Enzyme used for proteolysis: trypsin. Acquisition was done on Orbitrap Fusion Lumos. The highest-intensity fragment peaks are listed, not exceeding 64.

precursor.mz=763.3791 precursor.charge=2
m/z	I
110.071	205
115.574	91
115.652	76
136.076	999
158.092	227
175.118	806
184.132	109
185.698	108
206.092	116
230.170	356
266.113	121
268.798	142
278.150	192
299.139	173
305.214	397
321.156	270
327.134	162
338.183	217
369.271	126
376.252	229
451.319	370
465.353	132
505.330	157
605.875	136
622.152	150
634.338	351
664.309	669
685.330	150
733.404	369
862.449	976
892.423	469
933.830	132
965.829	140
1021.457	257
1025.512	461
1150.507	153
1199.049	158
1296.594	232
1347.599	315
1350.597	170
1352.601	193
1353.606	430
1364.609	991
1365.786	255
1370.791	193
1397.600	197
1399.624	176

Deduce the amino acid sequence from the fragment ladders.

From precursor m/z 763.3791 and charge 2+, the neutral mass comes to 1524.744 Da.

The y series goes from the C-terminus, and its starting value is water plus a proton (19.018):
y1 175.118: +156.100 = R
y2 338.183: +163.065 = Y
y4 664.309: +326.126 = perhaps Y + Y
y6 892.423: +228.114 = a mass that would fit D + L/I, or E + V
y7 1021.457: +129.034 = E
y8 1150.507: +129.050 = E
Delta (MH+ - last y): 375.24 = A with the terminal +304.21

Reading from the N-terminal end, the b series starts at a proton (1.007):
b1 376.252: +375.245 = A with the terminal +304.21
b3 634.338: +258.086 = perhaps E + E
b4 733.404: +99.066 = V
b5 862.449: +129.045 = E
b6 1025.512: +163.063 = Y
Difference between MH+ less water and the last b ion: 482.23 = a gap of unknown composition

Given the precursor mass, the b ion at 1025.512 and the y ion at 338.183 break bonds that are 163.06 apart: Y

Record: peptide [TMTpro]-AEEVEYYYR, matched; mass 1524.742 Da, calculated.

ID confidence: very high, 99%
Assigned peaks: 175.118 = y1 +R; 338.183 = y2 +Y; 664.309 = y4 +YY; 892.423 = y6 +VE; 1021.457 = y7 +E; 1150.507 = y8 +E; 376.252 = b1 +[TMTpro]-A; 634.338 = b3 +EE; 733.404 = b4 +V; 862.449 = b5 +E; 1025.512 = b6 +Y; 158.092 = y1-17; 321.156 = y2-17; 299.139 = internal-YY-28; 327.134 = internal-YY; 136.076 = Imm-Y; 305.214 = intact tag